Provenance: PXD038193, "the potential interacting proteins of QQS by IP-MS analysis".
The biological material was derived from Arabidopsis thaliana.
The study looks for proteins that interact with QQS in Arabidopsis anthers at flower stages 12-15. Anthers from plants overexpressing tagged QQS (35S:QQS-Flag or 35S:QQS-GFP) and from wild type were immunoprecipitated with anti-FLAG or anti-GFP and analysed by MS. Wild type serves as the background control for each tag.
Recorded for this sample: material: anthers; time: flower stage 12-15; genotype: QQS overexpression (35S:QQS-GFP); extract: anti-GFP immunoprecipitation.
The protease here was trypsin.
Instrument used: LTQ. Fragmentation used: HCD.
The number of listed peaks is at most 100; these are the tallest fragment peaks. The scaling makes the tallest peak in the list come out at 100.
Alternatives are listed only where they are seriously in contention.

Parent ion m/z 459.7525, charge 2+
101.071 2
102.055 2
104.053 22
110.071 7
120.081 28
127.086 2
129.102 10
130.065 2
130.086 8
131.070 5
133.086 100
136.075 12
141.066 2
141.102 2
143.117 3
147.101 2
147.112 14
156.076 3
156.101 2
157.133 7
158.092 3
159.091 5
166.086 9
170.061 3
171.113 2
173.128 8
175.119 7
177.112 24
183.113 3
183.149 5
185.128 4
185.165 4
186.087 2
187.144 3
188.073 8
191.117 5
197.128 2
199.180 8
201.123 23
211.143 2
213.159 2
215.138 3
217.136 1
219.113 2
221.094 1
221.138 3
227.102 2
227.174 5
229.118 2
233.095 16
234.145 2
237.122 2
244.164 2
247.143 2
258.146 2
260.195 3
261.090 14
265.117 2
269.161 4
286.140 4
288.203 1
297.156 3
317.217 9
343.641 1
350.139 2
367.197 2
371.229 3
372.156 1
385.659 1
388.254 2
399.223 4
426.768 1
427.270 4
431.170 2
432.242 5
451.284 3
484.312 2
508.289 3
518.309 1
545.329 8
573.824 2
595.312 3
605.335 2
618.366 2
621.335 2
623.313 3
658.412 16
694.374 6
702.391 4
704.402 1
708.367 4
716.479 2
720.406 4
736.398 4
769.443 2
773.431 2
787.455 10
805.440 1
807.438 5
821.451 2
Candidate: MEILDGIK [99%]
Modified residues: none
Formula: C40H71N9O13S
Theoretical neutral mass: 917.4892 Da
Precursor error: +1.4 ppm
Intensity explained: 26%
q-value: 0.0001
Observed mass: 917.490 Da
Residues whose order the peaks leave open: none
Peak labels: y1 = 147.112, y2 = 260.195, y3 = 317.217, y4 = 432.242, y5 = 545.329, y6 = 658.412, y7 = 787.455, b2 = 261.090, y1-H2O = 129.102, y1-NH3 = 130.086, y7-H2O = 769.443, a2 = 233.095, LDG internal = 286.140, ILDG internal = 399.223, E immonium = 102.055, M immonium = 104.053